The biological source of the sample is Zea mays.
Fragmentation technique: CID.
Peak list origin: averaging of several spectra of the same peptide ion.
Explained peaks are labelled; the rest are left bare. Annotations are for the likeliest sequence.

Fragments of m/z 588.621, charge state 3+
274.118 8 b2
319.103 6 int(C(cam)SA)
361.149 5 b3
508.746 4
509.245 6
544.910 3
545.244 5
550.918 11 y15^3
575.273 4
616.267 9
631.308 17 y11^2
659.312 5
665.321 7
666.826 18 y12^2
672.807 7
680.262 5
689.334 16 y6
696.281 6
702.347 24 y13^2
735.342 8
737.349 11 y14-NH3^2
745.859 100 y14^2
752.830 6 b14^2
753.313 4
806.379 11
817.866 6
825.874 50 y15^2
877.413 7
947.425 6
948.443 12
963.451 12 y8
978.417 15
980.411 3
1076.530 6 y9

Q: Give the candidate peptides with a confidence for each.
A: IC(cam)SAAGQLHHGEENLK - very strong